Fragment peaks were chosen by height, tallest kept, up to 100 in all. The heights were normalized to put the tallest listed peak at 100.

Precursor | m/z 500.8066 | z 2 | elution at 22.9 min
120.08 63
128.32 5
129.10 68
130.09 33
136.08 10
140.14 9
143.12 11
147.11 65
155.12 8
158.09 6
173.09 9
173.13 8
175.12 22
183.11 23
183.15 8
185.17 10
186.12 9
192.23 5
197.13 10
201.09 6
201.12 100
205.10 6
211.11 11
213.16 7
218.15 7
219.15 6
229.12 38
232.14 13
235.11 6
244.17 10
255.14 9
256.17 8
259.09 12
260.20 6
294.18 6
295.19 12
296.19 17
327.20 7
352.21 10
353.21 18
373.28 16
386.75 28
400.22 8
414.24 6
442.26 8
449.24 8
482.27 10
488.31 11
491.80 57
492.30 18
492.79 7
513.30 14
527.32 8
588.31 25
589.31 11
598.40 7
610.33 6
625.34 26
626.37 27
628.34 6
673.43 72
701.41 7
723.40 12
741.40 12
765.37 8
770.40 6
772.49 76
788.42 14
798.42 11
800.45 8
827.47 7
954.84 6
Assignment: EVVGKDLLK
Probability correct: 99%
Mods: none
Molecular formula: C45H81N11O14
Monoisotopic mass: 999.5964 Da
Matched intensity: 55%
Source protein: Biliverdin reductase A (BLVRA, P53004)
Neutral mass: 999.599 Da
Residues the ladder does not order: E1-V2, G4-K5
Interpreted peaks:
147.11,y1
260.20,y2
373.28,y3
488.31,y4
673.43,y6
772.49,y7
386.75,y7 2+
229.12,b2
513.30,b5
628.34,b6
741.40,b7
129.10,y1-H2O
130.09,y1-NH3
598.40,y5-H2O
211.11,b2-H2O
610.33,b6-H2O
723.40,b7-H2O
201.12,a2
491.80,p-H2O 2+
492.30,p-NH3 2+
186.12,internal GK
256.17,internal VVG
414.24,internal GKDL

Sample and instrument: Source species: Homo sapiens. Experimental condition: strain: HEK293A; material: cell lysate immunoprecipitate; extract: S-protein agarose pull-down, SDS-PAGE gel slices, trypsin digest. Enzyme used for proteolysis: trypsin. Recorded with HCD fragmentation (instrument: LTQ Orbitrap Elite).